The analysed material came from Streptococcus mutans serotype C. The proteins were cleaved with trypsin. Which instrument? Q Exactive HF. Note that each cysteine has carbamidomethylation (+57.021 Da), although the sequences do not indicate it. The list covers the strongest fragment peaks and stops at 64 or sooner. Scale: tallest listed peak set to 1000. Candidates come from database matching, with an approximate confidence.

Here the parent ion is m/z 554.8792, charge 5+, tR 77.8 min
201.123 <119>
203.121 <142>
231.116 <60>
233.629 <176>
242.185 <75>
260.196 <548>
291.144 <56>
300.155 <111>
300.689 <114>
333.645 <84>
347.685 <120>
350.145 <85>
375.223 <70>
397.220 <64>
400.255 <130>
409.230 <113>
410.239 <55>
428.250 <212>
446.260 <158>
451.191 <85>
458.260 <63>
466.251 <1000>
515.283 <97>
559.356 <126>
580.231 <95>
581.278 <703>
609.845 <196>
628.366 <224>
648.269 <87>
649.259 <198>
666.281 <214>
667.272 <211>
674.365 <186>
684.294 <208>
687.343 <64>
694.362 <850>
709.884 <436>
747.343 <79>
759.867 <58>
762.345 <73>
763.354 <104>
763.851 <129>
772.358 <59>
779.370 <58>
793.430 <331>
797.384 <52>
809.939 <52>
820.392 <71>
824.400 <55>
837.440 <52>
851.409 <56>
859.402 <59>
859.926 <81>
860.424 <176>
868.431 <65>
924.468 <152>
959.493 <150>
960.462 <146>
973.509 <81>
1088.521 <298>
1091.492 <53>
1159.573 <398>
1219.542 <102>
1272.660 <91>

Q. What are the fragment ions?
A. b2 = 201.123; int(MV-CO) = 203.121; int(MV) = 231.116; y4^2+ = 233.629; int(IK) = 242.185; y5^2+ = 291.144; int(EGL) = 300.155; y6^2+ = 347.685; y7^2+ = 397.220; y3 = 409.230; int(IKEG) = 428.250; b4 = 458.260; y4 = 466.251; b5 = 515.283; y5 = 581.278; b6 = 628.366; y6 = 694.362; y7 = 793.430; b16-NH3^2+ = 851.409; b16^2+ = 859.926; y8 = 924.468

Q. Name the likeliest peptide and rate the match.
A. SIKEGLMTTIHAYTGDQMVLDGPHR [99%]

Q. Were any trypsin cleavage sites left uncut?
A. Yes, 1; the enzyme did not cut after K3.

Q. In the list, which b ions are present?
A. b2, b4, b5, b6 and b16.